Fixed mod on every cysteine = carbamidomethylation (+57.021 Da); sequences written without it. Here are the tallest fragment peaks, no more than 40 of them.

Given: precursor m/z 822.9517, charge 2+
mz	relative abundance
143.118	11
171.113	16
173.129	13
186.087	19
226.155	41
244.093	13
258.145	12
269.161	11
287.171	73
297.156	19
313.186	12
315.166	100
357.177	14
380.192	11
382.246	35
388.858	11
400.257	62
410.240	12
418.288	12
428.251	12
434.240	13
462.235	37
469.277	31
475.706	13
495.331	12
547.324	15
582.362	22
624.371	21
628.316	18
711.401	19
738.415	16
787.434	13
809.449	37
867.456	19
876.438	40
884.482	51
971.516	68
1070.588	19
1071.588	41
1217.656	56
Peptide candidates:
1. IGSGIFVSPKGVLENAG: near certain
Chemical formula: C74H121N19O23 | Precursor mass error: +0.3 ppm | Intensity explained: 68% | Bonds covered: 8 of 16 | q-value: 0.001 | Protein match: Large neutral amino acids transporter small subunit 2 (Slc7a8, Q9QXW9)
Peak assignments:
b4: 315.17
a4: 287.17
y10: 971.52
a5: 400.26
y12: 1217.66
y9: 884.48
internal-PK: 226.16
internal-PKGV: 382.25
internal-PKGVLE: 624.37
b4-H2O: 297.16
y9-NH3: 867.46
internal-NA: 186.09
y11: 1070.59
b2: 171.11
internal-LEN: 357.18
y3-NH3: 244.09
y9-NH3²⁺: 434.24
y8: 787.43
b5-H2O: 410.24
b3: 258.15
internal-PKGVL: 495.33
b5: 428.25
internal-SPK: 313.19
a2: 143.12

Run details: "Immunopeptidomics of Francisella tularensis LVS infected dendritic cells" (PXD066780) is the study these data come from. These peptides were analyzed without prior protease digestion. Mass spectrometer used: Q Exactive.